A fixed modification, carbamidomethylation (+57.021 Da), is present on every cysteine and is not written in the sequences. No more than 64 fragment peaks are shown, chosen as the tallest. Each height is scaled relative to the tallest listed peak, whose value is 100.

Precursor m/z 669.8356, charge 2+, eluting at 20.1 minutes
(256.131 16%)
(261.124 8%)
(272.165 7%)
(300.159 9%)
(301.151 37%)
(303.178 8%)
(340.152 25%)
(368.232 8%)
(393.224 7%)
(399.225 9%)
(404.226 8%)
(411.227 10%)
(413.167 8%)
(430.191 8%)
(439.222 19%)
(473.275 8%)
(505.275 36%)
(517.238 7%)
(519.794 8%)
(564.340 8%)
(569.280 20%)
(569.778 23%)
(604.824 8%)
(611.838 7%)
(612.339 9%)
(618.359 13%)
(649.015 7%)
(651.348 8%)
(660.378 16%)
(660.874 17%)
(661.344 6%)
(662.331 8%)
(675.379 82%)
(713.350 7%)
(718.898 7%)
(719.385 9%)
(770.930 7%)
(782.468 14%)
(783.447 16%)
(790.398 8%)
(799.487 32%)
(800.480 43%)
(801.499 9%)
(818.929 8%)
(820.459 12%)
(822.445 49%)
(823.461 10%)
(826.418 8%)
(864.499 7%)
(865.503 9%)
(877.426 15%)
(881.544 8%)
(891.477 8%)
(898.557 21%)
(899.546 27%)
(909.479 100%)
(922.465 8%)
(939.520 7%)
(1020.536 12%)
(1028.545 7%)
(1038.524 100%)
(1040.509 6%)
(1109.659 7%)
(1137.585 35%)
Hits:
- SNVESFGITTQR (confident)
Formula: C56H91N17O21
Monoisotopic mass: 1337.6575 Da
Share of listed intensity explained: 45%
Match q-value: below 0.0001
From protein: WD domain, G-beta repeat protein (MXAN_4130, Q1D4W8)
Protein's organism: Myxococcus xanthus
Neutral mass: 1337.657 Da
Order not shown by the fragments: S1-N2, Q11-R12
Ion assignments: y2 = 303.178; y3 = 404.226; y4 = 505.275; y5 = 618.359; y6 = 675.379; y7 = 822.445; y8 = 909.479; y9 = 1038.524; y10 = 1137.585; b3 = 301.151; b4 = 430.191; y8-H2O = 891.477; b4-NH3 = 413.167

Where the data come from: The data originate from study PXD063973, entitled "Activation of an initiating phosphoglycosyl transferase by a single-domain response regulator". This sample is of Myxococcus xanthus DK 1622 origin. Conditions of this sample: strain: DK1622 background; material: cells. Proteins were proteolysed with trypsin. Which instrument and fragmentation? Orbitrap Exploris 480 and HCD.